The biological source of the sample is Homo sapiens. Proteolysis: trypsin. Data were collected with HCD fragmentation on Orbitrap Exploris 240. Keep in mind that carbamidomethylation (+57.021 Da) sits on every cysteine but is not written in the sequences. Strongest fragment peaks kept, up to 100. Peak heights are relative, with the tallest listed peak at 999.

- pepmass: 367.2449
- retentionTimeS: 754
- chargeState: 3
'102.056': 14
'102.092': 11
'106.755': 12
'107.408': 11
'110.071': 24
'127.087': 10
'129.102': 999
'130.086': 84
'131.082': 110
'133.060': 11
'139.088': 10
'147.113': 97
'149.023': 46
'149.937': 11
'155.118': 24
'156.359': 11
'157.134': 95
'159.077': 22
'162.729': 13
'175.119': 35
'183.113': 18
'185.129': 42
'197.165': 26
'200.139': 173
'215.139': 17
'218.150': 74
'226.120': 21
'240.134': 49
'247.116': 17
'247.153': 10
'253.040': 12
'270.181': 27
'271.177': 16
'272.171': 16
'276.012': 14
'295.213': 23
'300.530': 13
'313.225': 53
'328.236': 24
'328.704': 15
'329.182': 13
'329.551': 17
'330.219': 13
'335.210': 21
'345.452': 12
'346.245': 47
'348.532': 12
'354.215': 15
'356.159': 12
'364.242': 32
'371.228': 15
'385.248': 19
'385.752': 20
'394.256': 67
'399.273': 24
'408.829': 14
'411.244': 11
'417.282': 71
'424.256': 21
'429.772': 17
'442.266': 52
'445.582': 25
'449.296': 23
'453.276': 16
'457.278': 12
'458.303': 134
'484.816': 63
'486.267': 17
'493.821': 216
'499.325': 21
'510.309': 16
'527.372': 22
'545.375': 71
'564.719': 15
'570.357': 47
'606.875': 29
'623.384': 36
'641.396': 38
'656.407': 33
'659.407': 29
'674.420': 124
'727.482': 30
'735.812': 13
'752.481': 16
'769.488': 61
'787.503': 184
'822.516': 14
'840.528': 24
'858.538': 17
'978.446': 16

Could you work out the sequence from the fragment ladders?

For the precursor at m/z 367.2449 in charge state 3+, the neutral mass is 1098.713 Da.

The y series is read from the C-terminus and starts from water plus a proton (19.018):
y1 147.113: +128.095 = K
y2 218.150: +71.037 = A
y3 346.245: +128.095 = K
y4 417.282: +71.037 = A
y5 545.375: +128.093 = K
y6 674.420: +129.045 = E
y7 787.503: +113.083 = L/I
What is left from the last y ion to MH+: 312.22 = a gap consistent with R + R

For the b series, read from the N-terminus and start from a proton (1.007):
b2 185.129: +184.122 = tentatively A + L/I, order unknown
b3 313.225: +128.096 = K

These singly charged ions give only part of the sequence: [184.122]KLEKAKAK. Each L may be isoleucine.

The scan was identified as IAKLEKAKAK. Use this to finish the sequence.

184.122: IA, 184.121 by calculation
Calculated mass 1098.712 Da; observed 1098.713 Da.

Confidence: very high
Ions assigned: 129.102: y1-H2O | 493.821: y9^2 | 787.503: y7 | 200.139: y2-H2O | 458.303: y8^2 | 674.420: y6 | 147.113: y1 | 157.134: a2 | 130.086: y1-NH3 | 218.150: y2 | 545.375: y5 | 417.282: y4 | 394.256: y7^2 | 484.816: y9-H2O^2 | 769.488: y7-H2O | 313.225: b3 | 442.266: int. AKLE | 346.245: y3 | 185.129: b2 | 656.407: y6-H2O | 399.273: y4-H2O | 328.236: y3-H2O | 295.213: b3-H2O | 449.296: y8-H2O^2 | 499.325: int. KLEK | 385.248: y7-H2O^2 | 329.551: y9^3 | 271.177: int. AKA | 371.228: int. KLE | 102.056: immonium E | 329.182: int. EKA | 457.278: int. EKAK